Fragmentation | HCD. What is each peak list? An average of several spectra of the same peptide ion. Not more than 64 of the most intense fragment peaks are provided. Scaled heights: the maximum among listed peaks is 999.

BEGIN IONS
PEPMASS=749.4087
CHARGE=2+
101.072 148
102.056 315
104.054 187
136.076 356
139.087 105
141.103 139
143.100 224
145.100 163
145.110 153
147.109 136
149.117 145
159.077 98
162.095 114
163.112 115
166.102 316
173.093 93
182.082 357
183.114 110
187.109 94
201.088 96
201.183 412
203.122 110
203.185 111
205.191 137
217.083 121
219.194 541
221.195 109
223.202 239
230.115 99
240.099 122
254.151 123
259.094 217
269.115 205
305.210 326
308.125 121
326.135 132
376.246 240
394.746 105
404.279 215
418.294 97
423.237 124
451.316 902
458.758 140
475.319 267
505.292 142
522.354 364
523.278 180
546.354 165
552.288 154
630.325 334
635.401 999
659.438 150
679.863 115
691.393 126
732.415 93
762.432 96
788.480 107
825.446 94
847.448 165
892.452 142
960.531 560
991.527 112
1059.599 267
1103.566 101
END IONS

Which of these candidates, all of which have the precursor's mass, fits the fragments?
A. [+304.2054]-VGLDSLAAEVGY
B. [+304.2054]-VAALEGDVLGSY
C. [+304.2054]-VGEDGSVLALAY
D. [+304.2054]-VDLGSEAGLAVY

B, sequence [+304.2054]-VAALEGDVLGSY. b and y ions with a match: 3 for A, 10 for B, 2 for C and 2 for D.

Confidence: confident, 99%
Fragment matches: 960.531 -> b7+ | 182.082 -> y1+ | 136.076 -> immonium Y | 305.210 -> intact tag | 102.056 -> immonium E | 475.319 -> b2+ | 1059.599 -> b8+ | 404.279 -> b1+ | 269.115 -> y2+ | 546.354 -> b3+ | 659.438 -> b4+ | 326.135 -> y3+ | 308.125 -> y3-H2O+ | 788.480 -> b5+